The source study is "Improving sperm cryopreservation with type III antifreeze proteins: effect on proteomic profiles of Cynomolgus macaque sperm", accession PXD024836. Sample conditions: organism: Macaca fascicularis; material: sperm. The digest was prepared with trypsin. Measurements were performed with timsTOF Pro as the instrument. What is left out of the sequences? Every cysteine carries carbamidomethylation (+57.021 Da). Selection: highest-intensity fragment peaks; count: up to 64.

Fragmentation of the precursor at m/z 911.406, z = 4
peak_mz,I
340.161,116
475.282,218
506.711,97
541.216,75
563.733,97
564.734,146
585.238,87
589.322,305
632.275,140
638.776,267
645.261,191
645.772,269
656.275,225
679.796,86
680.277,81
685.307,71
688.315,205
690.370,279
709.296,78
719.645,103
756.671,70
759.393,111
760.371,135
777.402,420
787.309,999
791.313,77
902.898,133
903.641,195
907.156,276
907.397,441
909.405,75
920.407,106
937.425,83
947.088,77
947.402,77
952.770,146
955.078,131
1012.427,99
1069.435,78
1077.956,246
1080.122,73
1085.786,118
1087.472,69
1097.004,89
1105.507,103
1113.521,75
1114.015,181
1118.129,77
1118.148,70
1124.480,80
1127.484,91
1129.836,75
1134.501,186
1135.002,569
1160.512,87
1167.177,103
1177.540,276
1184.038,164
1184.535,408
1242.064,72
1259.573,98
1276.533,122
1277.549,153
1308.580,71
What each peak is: y4 (475.282) | y5 (589.322) | y6 (690.370) | y7 (777.402) | y8 (937.425) | y11 (1276.533) | y11^2 (638.776) | y12^2 (688.315) | y20^2 (1113.521) | y21^2 (1177.540) | y25^3 (952.770) | b5 (585.238) | b6 (656.275) | b7 (787.309) | b9 (1012.427) | b9^2 (506.711) | b10^2 (563.733) | b11^2 (645.261) | b12^2 (709.296) | b19^2 (1077.956) | b20^2 (1134.501) | b20^3 (756.671) | b21^2 (1184.038) | b29^3 (1085.786) | y7-18 (759.393) | y7-17 (760.371) | y8-17 (920.407) | y12-17^2 (679.796) | b19-17^2 (1069.435) | precursor-17^4 (907.156) | internal-PQN (340.161) | y20^2 isotope (1114.015) | b21^2 isotope (1184.535)
Best hit: CIHSSAMPQNYQDSLGHEVIVN[Ammonia-loss]NQCSTNSLQK
Probability correct: 0.30
Could also be: CIHSSAMPQNYQDSLGHEVIVNN[Ammonia-loss]QCSTNSLQK (0.30); CIHSSAMPQNYQDSLGHEVIVNNQ[Ammonia-loss]CSTNSLQK (0.20)